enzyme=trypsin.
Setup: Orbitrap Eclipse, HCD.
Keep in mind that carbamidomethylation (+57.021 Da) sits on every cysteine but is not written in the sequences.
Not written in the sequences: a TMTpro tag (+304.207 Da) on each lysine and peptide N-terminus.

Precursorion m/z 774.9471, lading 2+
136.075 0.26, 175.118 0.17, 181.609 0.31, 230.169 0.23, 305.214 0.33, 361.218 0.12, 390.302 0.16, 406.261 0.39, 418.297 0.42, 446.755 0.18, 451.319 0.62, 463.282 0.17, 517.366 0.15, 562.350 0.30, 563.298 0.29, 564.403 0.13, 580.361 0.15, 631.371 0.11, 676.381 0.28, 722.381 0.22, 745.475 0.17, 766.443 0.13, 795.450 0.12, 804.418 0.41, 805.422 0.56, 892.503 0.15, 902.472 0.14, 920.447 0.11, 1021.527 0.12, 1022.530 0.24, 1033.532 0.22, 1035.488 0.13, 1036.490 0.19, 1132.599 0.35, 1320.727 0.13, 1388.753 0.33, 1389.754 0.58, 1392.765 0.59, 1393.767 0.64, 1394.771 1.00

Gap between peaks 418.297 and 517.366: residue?
That is a gap of 99.069, so it matches valine (V) (residue mass 99.068).

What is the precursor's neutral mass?
1547.880 Da, from (m/z − 1.00728) × 2.

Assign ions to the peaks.
y1 at 175.118; y3 at 361.218; y7 at 804.418; b1 at 418.297; b2 at 517.366; b4 at 745.475; a1 at 390.302; intact tag at 305.214

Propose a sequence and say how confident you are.
LVLDTVNEVSR - firm
Another precursor seems to contribute: SAVCIADPLPTPSQEK (3+), giving y1 at 451.319; b2 at 463.282; b3 at 562.350; y2 at 580.361; b4 at 722.381; y4 at 795.450; y5 at 892.503; b7 at 1021.527